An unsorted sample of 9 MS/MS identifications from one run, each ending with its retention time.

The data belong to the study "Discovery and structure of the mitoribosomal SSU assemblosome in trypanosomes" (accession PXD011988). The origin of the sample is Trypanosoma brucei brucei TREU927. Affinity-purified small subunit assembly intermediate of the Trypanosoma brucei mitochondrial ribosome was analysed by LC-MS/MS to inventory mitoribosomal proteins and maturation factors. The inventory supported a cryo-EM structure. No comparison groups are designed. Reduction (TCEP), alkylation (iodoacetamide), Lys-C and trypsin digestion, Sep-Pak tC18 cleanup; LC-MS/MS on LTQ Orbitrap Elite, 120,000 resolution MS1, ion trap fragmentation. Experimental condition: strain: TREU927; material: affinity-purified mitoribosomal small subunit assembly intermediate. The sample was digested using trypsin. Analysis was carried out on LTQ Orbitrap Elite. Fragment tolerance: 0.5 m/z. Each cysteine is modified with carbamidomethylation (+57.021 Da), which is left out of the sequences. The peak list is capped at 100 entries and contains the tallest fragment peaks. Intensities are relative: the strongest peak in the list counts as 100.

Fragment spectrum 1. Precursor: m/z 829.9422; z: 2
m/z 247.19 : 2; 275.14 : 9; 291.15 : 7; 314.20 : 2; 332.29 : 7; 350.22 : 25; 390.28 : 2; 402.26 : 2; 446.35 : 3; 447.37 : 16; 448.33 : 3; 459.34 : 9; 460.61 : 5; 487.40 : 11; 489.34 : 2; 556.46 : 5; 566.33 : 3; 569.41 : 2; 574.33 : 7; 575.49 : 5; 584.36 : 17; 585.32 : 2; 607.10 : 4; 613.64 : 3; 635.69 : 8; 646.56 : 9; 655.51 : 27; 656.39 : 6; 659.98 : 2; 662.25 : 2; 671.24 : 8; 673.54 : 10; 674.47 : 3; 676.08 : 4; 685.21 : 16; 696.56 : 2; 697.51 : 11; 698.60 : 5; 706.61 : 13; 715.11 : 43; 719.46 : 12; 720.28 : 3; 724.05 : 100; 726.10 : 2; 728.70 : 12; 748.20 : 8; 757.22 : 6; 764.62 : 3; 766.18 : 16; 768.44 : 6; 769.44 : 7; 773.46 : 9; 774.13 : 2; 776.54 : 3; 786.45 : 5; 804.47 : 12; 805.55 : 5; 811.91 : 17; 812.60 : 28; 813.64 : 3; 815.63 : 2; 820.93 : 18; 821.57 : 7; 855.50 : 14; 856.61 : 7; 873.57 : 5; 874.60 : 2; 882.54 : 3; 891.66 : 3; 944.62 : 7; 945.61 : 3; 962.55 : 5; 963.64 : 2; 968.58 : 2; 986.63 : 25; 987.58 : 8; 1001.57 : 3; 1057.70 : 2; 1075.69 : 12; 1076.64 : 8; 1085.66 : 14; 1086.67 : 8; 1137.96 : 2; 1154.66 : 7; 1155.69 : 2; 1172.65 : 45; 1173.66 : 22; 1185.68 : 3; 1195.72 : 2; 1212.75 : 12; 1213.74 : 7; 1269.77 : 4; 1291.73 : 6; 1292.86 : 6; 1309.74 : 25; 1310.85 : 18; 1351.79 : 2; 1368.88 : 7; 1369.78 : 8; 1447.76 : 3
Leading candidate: IVHHSVMSALHGVSGK, probability 99%
Explained peaks:
724.05,y14++
1172.65,y12
715.11,y14-H2O++
655.51,b6-H2O or y13++
986.63,y10
1309.74,y13
350.22,b3
1173.66,y12 isotope
820.93,precursor-H2O++
1310.85,y13 isotope
584.36,y6
685.21,b13++
447.37,y5
855.50,y9
1085.66,y11
728.70,b14++
1212.75,b11
1075.69,b10
804.47,b7
487.40,b4
697.51,y7
673.54,b6
646.56,y13-H2O++
459.34,a4
773.46,y15++
987.58,y10 isotope
1086.67,y11 isotope
1076.64,b10 isotope
1368.88,b13
1154.66,y12-H2O
856.61,y9 isotope
944.62,b9-H2O
574.33,b5
1213.74,b11 isotope
291.15,y3
332.29,b3-H2O
1291.73,y13-H2O
768.44,y8
1292.86,y13-H2O isotope
556.46,b5-H2O
873.57,b8-H2O
805.55,b7 isotope
962.55,b9
786.45,b7-H2O
698.60,y7 isotope
1269.77,b12
674.47,b6 isotope
448.33,y5 isotope
891.66,b8
945.61,b9-H2O isotope
776.54,a7
585.32,y6 isotope
968.58,y10-H2O
874.60,b8-H2O isotope
390.28,y4
963.64,b9 isotope
1057.70,b10-H2O
RT: 10.6 min

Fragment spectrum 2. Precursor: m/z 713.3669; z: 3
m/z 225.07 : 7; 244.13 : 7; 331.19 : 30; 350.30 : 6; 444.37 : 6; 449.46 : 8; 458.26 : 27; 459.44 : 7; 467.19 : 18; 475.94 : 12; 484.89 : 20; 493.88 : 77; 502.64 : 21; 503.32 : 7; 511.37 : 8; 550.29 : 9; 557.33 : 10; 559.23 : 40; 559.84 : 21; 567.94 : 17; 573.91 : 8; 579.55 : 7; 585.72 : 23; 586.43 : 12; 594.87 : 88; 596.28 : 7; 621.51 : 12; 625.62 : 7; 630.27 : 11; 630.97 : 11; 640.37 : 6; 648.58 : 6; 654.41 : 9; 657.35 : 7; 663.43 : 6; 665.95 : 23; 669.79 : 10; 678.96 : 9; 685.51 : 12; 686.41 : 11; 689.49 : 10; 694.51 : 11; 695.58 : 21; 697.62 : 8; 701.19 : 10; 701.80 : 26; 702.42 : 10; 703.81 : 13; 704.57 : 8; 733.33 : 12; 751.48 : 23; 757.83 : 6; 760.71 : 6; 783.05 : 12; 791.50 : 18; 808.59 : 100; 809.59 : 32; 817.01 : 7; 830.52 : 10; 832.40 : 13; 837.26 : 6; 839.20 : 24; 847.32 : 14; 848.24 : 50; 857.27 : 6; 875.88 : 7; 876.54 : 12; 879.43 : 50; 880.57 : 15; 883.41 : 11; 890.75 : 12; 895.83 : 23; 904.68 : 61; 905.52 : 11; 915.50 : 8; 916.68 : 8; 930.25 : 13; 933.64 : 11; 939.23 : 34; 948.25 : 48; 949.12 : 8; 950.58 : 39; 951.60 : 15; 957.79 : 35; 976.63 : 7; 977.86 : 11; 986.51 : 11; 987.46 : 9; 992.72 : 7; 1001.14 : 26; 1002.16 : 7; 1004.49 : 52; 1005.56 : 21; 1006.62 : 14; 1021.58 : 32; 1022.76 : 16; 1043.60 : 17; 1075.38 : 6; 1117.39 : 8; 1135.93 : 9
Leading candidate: HSYTEDVTALAAAGGHLLSPK, probability 99%
Explained peaks:
808.59,y8
594.87,b11++
904.68,b18++
1004.49,b9
879.43,y9
848.24,b17++
948.25,b19++
559.23,b10++
950.58,y10
957.79,y19++
939.23,b19-H2O++
809.59,y8 isotope
1021.58,y11
331.19,y3
1001.14,y20++
665.95,b13++
751.48,y7
1005.56,b9 isotope
791.50,b16++ or y8-NH3
567.94,y12++
1022.76,y11 isotope
880.57,y9 isotope
951.60,y10 isotope
832.40,b7
733.33,b6
621.51,b12-H2O++
685.51,b14-H2O++
475.94,y10++
694.51,y6 or b14++
630.27,b12++
557.33,y5
511.37,y11++
225.07,b2
244.13,y2
444.37,y4
RT: 52.5 min

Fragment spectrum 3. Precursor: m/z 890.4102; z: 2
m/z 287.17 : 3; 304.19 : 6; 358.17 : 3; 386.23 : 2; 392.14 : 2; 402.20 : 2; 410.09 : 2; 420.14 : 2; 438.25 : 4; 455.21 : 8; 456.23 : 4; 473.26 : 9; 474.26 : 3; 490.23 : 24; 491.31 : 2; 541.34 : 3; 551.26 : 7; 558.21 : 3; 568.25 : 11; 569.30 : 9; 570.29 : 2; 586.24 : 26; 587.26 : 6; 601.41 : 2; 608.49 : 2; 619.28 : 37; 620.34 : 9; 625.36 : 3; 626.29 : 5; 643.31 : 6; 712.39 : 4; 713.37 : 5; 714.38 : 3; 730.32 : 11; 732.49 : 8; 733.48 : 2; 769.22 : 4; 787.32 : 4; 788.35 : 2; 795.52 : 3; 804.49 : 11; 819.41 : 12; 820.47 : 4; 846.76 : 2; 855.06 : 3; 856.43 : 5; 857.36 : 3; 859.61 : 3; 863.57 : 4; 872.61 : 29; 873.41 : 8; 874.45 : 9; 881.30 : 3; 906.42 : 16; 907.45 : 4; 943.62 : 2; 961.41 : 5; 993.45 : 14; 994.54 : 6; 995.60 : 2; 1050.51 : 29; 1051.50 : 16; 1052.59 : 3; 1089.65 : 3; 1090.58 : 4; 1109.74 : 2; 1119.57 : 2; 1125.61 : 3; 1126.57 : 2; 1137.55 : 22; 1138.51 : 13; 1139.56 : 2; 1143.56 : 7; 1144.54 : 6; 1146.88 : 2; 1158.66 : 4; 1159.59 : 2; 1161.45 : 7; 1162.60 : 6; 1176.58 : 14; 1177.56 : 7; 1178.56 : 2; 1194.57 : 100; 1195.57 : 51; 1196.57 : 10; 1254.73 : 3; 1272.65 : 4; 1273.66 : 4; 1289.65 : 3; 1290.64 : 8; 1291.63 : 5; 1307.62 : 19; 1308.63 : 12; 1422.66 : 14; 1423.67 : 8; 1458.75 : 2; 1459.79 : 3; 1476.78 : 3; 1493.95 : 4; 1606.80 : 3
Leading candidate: ATNADIGSGSSSIEWER, probability 99%
Explained peaks:
1194.57,y11
1195.57,y11 isotope
619.28,y4
1050.51,y9
586.24,b6
490.23,y3
1137.55,y10
1307.62,y12
906.42,y7
1051.50,y9 isotope
1176.58,y11-H2O
993.45,y8
1422.66,y13
1138.51,y10 isotope
1308.63,y12 isotope
819.41,y6
568.25,b6-H2O
730.32,b8
804.49,y15++
473.26,b5 or y3-NH3
620.34,y4 isotope
874.45,b10
1290.64,b14 or y12-NH3
1423.67,y13 isotope
732.49,y5
455.21,b5-H2O
1143.56,b13-H2O
1161.45,b13
994.54,y8 isotope
643.31,b7
587.26,b6 isotope
304.19,y2
1162.60,b13 isotope
856.43,b10-H2O
626.29,b7-NH3
713.37,b8-NH3
961.41,b11
907.45,y7 isotope
820.47,y6 isotope
1272.65,b14-H2O
787.32,b9
358.17,b4
558.21,a6
1289.65,y12-H2O
625.36,b7-H2O
491.31,y3 isotope
788.35,b9 isotope
733.48,y5 isotope
1458.75,b15-H2O
1119.57,y10-H2O
RT: 30.1 min

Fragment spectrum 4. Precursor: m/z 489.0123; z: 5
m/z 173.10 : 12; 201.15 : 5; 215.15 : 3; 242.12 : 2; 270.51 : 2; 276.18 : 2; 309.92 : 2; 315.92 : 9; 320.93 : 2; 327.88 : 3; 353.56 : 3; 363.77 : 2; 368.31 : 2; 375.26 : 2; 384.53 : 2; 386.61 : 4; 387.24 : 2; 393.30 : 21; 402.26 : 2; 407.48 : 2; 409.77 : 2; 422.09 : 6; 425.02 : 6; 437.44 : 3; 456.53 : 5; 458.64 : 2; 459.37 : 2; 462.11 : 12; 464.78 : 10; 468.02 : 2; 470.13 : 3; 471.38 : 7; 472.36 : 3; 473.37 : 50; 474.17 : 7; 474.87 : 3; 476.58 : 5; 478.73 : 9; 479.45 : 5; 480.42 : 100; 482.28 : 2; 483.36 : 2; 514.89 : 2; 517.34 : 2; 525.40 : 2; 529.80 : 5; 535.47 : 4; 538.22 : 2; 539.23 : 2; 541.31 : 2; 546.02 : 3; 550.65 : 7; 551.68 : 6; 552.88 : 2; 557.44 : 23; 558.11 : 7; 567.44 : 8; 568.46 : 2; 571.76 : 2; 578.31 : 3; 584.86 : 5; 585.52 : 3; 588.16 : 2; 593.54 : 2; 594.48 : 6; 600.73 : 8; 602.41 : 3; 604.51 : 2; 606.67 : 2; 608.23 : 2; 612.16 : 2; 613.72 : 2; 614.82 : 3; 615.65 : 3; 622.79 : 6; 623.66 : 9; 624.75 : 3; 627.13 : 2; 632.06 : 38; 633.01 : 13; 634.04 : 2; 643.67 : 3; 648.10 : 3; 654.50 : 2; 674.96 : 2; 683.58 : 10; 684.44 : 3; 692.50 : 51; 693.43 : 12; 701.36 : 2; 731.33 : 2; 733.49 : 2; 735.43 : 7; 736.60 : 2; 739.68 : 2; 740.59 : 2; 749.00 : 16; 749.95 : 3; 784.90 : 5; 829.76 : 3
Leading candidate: DQHDFEQRPDDICMDNLHR, probability 99%
Explained peaks:
692.50,b11++
473.37,y7++
557.44,y13+++
393.30,y6++
749.00,b12++
462.11,b11+++
539.23,y4
RT: 25.3 min

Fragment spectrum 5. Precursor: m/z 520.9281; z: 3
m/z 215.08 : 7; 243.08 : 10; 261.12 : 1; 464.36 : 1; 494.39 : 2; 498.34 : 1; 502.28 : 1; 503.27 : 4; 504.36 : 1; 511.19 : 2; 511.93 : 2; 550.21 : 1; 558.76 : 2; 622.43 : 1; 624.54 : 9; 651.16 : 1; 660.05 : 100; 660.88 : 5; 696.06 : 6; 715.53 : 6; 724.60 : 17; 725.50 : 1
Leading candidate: LEAMEEHFVQSLK, probability 99%
Explained peaks:
660.05,y11++
724.60,y12++
243.08,b2
624.54,y10++
215.08,a2
715.53,y12-H2O++
RT: 36.1 min

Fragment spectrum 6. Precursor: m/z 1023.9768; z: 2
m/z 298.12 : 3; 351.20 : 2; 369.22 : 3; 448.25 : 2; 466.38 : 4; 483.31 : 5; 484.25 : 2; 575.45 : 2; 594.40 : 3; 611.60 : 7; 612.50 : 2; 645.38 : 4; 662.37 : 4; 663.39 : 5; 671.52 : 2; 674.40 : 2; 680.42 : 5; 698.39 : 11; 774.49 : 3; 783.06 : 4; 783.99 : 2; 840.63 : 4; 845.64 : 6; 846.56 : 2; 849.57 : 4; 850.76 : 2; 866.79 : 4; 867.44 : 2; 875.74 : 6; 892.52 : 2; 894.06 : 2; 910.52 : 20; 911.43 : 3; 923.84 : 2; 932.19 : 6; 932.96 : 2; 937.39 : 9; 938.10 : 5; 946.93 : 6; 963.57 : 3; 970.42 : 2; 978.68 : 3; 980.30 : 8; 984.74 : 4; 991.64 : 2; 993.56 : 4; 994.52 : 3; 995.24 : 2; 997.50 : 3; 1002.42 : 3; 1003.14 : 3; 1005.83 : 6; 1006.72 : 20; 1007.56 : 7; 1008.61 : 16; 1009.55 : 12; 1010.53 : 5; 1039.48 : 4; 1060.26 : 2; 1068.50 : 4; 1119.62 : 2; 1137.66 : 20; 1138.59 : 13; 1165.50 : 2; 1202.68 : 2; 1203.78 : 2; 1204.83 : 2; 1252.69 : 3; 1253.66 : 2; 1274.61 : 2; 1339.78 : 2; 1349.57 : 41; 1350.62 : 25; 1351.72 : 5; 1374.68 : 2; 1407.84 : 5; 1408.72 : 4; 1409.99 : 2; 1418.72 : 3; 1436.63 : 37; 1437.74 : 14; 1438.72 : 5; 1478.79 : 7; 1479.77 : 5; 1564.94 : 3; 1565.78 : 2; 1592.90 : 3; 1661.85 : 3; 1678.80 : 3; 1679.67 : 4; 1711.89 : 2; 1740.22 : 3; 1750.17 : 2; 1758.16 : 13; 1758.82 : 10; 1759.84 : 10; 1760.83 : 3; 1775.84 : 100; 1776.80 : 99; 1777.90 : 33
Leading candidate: SPLANKSPDEYGNTWDPR, probability 99%
Explained peaks:
1775.84,b16
1776.80,b16 isotope
1349.57,y11
1436.63,y12
1350.62,y11 isotope
1137.66,y9
910.52,b9
1008.61,y8
1437.74,y12 isotope
1138.59,y9 isotope
1009.55,y8 isotope
698.39,b7
1759.84,b16-NH3 isotope
1758.82,b16-NH3
937.39,b17++
611.60,b6
845.64,y7
483.31,b5
680.42,b7-H2O
1039.48,b10
1679.67,y14 isotope
466.38,b5-NH3
911.43,b9 isotope
1661.85,y14-NH3
1678.80,y14
1252.69,y10
298.12,b3
1418.72,y12-H2O
594.40,b6-NH3
1253.66,y10 isotope
612.50,b6 isotope
1119.62,y9-H2O
846.56,y7 isotope
892.52,b9-H2O
484.25,b5 isotope
1202.68,b11
674.40,y5
351.20,b4-H2O
RT: 26.4 min

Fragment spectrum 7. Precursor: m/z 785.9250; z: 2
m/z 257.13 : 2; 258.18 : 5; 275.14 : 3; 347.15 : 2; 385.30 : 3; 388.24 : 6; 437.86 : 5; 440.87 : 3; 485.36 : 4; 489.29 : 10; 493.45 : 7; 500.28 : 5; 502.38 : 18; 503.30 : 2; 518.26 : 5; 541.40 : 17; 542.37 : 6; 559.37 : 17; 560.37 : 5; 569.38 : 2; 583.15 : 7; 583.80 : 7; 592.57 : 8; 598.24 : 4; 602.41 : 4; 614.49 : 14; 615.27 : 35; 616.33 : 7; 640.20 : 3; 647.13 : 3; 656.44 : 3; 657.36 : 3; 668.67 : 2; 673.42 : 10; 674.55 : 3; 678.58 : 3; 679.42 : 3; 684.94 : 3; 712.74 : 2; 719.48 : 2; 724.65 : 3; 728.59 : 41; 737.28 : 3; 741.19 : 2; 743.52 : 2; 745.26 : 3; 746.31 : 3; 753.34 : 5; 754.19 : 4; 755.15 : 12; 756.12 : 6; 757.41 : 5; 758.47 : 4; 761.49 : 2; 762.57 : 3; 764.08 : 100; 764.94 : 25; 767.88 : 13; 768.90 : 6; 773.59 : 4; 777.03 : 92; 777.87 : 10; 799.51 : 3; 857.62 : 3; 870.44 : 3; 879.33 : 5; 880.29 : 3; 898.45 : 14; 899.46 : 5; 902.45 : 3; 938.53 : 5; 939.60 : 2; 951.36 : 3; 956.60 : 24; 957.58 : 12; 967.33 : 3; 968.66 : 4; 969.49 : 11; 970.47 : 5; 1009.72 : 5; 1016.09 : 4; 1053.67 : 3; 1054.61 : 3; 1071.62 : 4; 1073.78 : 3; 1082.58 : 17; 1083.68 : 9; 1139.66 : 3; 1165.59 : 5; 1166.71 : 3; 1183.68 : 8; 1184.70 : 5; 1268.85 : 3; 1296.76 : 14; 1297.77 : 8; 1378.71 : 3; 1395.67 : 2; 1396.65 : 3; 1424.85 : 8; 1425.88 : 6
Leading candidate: DVERDPSVALTLQK, probability 99%
Explained peaks:
777.03,precursor-H2O++
728.59,y13++
615.27,b5
956.60,y9
1082.58,b10
898.45,b8
614.49,y11++
1296.76,b12
957.58,y9 isotope
969.49,b9
673.42,y6
489.29,y4
1083.68,b10 isotope
1424.85,b13
1297.77,b12 isotope
1183.68,b11
616.33,b5 isotope
1425.88,b13 isotope
388.24,y3
938.53,y9-H2O
1165.59,b11-H2O
258.18,y2-NH3
970.47,b9 isotope
500.28,b4
899.46,b8 isotope
1184.70,b11 isotope
598.24,b5-NH3
1071.62,y10
602.41,y5
870.44,a8
674.55,y6 isotope
275.14,y2
799.51,b7
656.44,y6-NH3
1053.67,y10-H2O
RT: 26.3 min

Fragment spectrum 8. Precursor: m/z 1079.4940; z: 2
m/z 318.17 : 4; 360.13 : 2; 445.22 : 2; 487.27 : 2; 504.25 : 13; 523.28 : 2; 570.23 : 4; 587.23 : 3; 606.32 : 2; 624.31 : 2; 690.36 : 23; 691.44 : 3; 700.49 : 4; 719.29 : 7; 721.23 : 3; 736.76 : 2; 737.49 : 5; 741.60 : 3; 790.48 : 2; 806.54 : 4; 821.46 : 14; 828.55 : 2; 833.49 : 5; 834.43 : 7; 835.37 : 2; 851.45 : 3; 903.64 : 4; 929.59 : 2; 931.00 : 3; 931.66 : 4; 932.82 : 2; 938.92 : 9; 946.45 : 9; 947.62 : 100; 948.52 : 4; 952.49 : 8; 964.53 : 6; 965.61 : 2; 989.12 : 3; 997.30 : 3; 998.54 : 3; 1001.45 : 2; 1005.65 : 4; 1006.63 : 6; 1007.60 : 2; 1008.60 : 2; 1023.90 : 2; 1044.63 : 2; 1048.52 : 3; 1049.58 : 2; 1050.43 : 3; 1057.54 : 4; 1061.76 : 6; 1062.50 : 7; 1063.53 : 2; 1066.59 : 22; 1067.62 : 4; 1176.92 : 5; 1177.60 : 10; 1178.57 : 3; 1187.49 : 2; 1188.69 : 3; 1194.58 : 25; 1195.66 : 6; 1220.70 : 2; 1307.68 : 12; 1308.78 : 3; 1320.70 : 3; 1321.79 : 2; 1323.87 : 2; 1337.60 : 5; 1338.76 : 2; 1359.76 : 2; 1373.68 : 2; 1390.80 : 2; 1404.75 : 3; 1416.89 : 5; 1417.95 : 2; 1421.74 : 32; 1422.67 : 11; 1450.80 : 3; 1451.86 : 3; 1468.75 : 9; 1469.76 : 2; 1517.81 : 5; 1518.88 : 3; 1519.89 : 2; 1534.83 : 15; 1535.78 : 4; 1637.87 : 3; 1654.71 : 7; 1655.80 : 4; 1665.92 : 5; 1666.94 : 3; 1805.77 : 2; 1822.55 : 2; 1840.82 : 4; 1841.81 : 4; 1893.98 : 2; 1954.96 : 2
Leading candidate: YTPMMLNIQNMMWWNGK, probability 99%
Explained peaks:
947.62,y15++
1421.74,y11
1194.58,y9
690.36,y5
1066.59,y8
1534.83,y12
821.46,y6
504.25,y4
1307.68,y10
1422.67,y11 isotope
1177.60,y9-NH3
1468.75,b12
946.45,b8-H2O
952.49,y7
834.43,b7-NH3
1654.71,b13
964.53,b8
1195.66,y9 isotope
1337.60,b11
1665.92,y13
1517.81,y12-NH3
737.49,b6
1535.78,y12 isotope
1655.80,b13 isotope
1067.62,y8 isotope
318.17,y3
1840.82,b14
1841.81,b14 isotope
1450.80,b12-H2O
1048.52,y8-H2O
1178.57,y9-NH3 isotope
1637.87,b13-NH3
691.44,y5 isotope
1404.75,y11-NH3
1518.88,y12-NH3 isotope
1308.78,y10 isotope
1666.94,y13 isotope
1320.70,b11-NH3
851.45,b7
1188.69,b10-H2O
1338.76,b11 isotope
1469.76,b12 isotope
1321.79,b11-NH3 isotope
487.27,y4-NH3
1954.96,b15
624.31,b5
835.37,b7-NH3 isotope
606.32,b5-H2O
965.61,b8 isotope
1893.98,y15
RT: 81.0 min

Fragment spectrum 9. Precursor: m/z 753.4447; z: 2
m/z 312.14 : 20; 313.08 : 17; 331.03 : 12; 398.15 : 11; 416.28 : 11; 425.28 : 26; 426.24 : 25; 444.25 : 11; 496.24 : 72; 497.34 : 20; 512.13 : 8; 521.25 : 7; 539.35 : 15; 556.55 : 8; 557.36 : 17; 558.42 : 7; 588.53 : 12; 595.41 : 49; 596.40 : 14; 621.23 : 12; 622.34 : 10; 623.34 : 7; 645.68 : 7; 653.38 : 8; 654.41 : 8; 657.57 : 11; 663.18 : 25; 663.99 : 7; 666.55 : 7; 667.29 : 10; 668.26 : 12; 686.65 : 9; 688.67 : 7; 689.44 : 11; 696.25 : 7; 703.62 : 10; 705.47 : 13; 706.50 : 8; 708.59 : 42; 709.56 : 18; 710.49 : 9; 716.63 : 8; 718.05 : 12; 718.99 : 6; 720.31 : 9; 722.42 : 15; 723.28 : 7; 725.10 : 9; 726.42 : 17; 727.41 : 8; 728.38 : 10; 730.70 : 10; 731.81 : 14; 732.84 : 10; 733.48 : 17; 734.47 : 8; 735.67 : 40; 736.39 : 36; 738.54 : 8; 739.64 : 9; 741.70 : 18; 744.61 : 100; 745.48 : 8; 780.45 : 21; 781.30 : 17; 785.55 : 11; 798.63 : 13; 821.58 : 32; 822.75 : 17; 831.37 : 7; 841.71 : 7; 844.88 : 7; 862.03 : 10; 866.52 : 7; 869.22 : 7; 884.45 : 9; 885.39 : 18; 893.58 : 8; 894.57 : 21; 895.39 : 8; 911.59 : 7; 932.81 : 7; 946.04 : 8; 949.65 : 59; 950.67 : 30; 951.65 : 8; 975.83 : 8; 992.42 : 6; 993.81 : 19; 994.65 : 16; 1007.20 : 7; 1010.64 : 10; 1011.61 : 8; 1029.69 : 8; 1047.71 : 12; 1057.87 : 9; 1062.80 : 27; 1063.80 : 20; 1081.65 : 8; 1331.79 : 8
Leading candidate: ESNLIQLLVALHR, probability 99%
Explained peaks:
744.61,precursor-H2O++
496.24,y4
949.65,y8
595.41,y5
708.59,y6
821.58,y7
950.67,y8 isotope
1062.80,y9
425.28,y3
780.45,b7-H2O
894.57,b8-NH3
312.14,y2
497.34,y4 isotope
1063.80,y9 isotope
709.56,y6 isotope
557.36,b5
822.75,y7 isotope
539.35,b5-H2O
596.40,y5 isotope
331.03,b3
588.53,y10++
444.25,b4
416.28,a4
667.29,b6-H2O
1010.64,b9
895.39,b8-NH3 isotope
1081.65,b10
1331.79,b12
893.58,b8-H2O
911.59,b8
645.68,y11++
558.42,b5 isotope
RT: 65.7 min